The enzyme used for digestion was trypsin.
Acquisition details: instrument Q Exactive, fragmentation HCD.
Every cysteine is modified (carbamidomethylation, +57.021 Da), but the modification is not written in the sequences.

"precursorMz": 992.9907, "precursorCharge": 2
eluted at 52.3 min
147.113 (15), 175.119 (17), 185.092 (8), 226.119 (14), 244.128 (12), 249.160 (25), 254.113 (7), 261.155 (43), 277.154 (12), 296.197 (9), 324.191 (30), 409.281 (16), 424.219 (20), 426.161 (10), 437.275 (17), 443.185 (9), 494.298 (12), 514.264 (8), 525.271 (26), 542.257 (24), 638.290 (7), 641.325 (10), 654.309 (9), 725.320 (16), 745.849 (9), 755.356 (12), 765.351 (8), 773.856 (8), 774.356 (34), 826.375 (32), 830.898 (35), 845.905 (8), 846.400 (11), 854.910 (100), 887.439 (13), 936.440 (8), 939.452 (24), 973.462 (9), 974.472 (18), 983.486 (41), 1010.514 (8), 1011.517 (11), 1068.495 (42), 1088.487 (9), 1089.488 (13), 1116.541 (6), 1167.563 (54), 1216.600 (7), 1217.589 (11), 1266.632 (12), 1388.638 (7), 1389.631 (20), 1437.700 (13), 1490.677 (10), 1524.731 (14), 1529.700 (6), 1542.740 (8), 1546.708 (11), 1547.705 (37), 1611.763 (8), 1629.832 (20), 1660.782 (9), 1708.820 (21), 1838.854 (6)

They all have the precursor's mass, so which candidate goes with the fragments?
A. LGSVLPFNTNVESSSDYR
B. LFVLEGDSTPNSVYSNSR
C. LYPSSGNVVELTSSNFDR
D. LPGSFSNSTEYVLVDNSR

Answer: C
Ion matches (b and y): 2 for A, 3 for B, 15 for C and 2 for D.

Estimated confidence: 90%
Peaks accounted for: 854.910: y16++ | 1167.563: y10 | 1068.495: y9 | 826.375: y7 | 249.160: a2 | 542.257: int(PSSGNV) | 939.452: y8 | 1708.820: y16 | 175.119: y1 | 725.320: y6 | 1524.731: y14 | 1437.700: y13 | 277.154: b2 | 1266.632: y11 | 846.400: y16-NH3++ | 443.185: int(PSSGN) | 1611.763: y15 | 845.905: y16-H2O++ | 936.440: y17++ | 638.290: y5